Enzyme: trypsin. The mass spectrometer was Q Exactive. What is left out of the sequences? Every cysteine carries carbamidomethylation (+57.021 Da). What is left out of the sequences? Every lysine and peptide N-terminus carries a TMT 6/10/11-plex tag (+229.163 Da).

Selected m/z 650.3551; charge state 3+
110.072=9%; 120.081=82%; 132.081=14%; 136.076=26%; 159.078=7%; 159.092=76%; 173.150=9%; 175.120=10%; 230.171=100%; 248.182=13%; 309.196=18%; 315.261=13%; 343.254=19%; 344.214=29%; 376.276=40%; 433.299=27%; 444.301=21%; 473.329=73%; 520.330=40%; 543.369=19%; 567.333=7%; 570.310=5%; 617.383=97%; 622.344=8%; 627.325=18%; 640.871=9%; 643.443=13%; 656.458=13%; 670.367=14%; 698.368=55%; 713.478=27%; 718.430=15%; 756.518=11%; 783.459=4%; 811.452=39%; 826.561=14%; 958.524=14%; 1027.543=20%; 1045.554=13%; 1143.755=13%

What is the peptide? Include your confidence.
* NPEGALFSWTPSGK (99%)

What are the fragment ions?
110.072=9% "n/a"; 120.081=82% "imm(F)"; 132.081=14% "n/a"; 136.076=26% "n/a"; 159.078=7% "n/a"; 159.092=76% "imm(W)"; 173.150=9% "n/a"; 175.120=10% "n/a"; 230.171=100% "whole tag"; 248.182=13% "n/a"; 309.196=18% "y4++"; 315.261=13% "n/a"; 343.254=19% "n/a"; 344.214=29% "b1"; 376.276=40% "y1"; 433.299=27% "y2"; 444.301=21% "n/a"; 473.329=73% "n/a"; 520.330=40% "y3"; 543.369=19% "n/a"; 567.333=7% "n/a"; 570.310=5% "b3"; 617.383=97% "y4"; 622.344=8% "n/a"; 627.325=18% "b4"; 640.871=9% "n/a"; 643.443=13% "n/a"; 656.458=13% "n/a"; 670.367=14% "n/a"; 698.368=55% "b5"; 713.478=27% "n/a"; 718.430=15% "y5"; 756.518=11% "n/a"; 783.459=4% "a6"; 811.452=39% "b6"; 826.561=14% "n/a"; 958.524=14% "b7"; 1027.543=20% "b8-H2O"; 1045.554=13% "b8"; 1143.755=13% "n/a"

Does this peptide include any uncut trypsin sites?
None were missed.

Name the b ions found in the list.
b1, b3, b4, b5, b6, b7 and b8.

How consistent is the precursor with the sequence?
The error is -1.3 ppm relative to the theoretical m/z of 650.3559.